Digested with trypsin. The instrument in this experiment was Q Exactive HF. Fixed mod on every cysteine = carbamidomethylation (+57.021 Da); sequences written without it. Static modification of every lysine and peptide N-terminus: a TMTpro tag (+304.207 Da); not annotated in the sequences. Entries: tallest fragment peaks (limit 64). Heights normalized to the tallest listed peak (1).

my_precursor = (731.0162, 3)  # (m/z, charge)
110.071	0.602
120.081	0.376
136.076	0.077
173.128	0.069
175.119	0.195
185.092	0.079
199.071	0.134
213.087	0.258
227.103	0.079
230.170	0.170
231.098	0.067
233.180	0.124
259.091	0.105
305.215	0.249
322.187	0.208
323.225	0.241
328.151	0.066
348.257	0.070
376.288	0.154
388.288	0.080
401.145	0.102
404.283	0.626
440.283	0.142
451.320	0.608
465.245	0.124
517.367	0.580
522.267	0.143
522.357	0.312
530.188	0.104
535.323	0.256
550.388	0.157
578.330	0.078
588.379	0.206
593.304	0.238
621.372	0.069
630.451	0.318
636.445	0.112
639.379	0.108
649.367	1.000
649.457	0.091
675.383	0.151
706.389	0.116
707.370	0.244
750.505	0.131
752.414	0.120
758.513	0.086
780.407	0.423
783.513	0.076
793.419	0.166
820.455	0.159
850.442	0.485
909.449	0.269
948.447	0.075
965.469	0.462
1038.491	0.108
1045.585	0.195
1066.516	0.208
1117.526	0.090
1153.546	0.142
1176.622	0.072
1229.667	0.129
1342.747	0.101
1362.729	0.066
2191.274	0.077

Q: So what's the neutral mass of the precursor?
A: Applying (m/z − 1.00728) × 3 yields 2190.027 Da.

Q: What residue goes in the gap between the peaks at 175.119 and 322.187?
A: Between the peaks lies a gap of 147.068, matching phenylalanine (F), for which the residue mass is 147.068.

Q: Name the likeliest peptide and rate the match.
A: VMNMEESTN(deam)GSLAAEFR [very strong, 99%]

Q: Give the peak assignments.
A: 175.119 y1, 322.187 y2, 522.267 y4, 593.304 y5, 706.389 y6, 793.419 y7, 850.442 y8, 965.469 y9, 1066.516 y10, 1153.546 y11, 404.283 b1, 535.323 b2, 649.367 b3, 780.407 b4, 909.449 b5, 1038.491 b6, 948.447 y9-17, 376.288 a1, 621.372 a3, 752.414 a4, 231.098 internal EE-28, 259.091 internal EE, 120.081 imm(F), 305.215 whole tag

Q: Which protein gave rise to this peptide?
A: Signal transducer and activator of transcription 1 (Stat1, A0A0G2JX93), residues 815 to 831; it is shared, with other genes numbering 1.

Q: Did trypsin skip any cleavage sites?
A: No site was missed.

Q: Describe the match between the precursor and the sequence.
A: +0.5 ppm, based on a calculated m/z of 731.0159.

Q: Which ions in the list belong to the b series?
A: b1, b2, b3, b4, b5 and b6.